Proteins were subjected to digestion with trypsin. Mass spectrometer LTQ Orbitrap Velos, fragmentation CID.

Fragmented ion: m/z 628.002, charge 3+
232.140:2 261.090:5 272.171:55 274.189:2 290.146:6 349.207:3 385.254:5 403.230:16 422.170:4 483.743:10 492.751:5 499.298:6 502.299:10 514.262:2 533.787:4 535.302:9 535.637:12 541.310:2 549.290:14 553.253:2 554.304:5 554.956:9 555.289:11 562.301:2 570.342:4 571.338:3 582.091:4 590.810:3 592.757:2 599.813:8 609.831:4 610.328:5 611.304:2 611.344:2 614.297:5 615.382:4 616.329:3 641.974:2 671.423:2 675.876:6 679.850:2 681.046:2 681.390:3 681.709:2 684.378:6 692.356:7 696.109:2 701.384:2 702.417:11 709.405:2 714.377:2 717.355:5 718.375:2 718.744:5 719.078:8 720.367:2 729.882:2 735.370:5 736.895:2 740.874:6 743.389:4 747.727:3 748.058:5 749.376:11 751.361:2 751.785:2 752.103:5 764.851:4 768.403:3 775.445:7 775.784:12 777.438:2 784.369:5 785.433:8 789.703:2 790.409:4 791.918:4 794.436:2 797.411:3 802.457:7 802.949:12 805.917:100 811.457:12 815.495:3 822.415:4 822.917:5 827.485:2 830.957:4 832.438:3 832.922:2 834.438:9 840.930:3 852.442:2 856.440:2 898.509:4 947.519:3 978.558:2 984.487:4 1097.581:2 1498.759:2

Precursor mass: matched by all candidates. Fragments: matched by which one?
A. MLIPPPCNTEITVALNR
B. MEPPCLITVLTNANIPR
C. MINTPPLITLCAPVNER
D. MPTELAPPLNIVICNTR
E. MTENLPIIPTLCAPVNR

MEPPCLITVLTNANIPR, labeled B. Counting the matched b and y ions gives 1 for A, 11 for B, 0 for C, 0 for D and 0 for E.

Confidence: 99%
What each peak is:
261.090: b2
272.171: y2
385.254: y3
499.298: y4
541.310: y15^3+
684.378: y6
768.403: y7-NH3
784.369: b7
785.433: y7
802.457: y15-H2O^2+
802.949: y15-NH3^2+
811.457: y15^2+
898.509: y8
984.487: b9
1097.581: b10